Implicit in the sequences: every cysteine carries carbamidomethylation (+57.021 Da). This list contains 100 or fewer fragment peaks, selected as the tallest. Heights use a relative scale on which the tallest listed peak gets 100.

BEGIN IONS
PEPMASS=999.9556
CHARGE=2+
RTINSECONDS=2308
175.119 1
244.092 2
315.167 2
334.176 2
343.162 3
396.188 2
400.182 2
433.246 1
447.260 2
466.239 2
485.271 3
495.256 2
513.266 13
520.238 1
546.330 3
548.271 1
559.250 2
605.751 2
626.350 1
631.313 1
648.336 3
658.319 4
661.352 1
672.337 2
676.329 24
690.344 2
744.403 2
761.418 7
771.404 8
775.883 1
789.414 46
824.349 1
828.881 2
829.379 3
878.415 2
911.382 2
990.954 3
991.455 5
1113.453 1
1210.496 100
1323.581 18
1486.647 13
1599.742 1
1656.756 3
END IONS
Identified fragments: y1 +R at 175.119; y3 +QY at 466.239; y6 +NED at 824.349; y7 +S at 911.382; y9 +DS at 1113.453; y10 +P at 1210.496; y10^2+ at 605.751; y11 +I at 1323.581; y12 +Y at 1486.647; y13 +L at 1599.742; y14 +G at 1656.756; y14^2+ at 828.881; y15^2+ +V at 878.415; b3 +GAD at 244.092; b4 +V at 343.162; b5 +G at 400.182; b6 +L at 513.266; b7 +Y at 676.329; b8 +I at 789.414; b6-H2O at 495.256; b7-H2O at 658.319; b8-H2O at 771.404; a4 at 315.167; a6 at 485.271; a7 at 648.336; a8 at 761.418; p-H2O^2+ at 990.954; int(GLY) at 334.176; int(VGLY) at 433.246; int(GLYI) at 447.260; y14^2+ iso1 at 829.379; p-H2O^2+ iso1 at 991.455
Putative IDs:
1. GADVGLYIPDSSNEDQYR 99%
Formula: C85H127N23O33
Monoisotopic mass: 1997.8967 Da
Error: -0.0 ppm
Matched intensity: 94%
Measured neutral mass: 1997.897 Da

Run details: Sample details: run type: standard. Spectra were acquired by HCD fragmentation. No biological sample was used; the peptides were synthesised.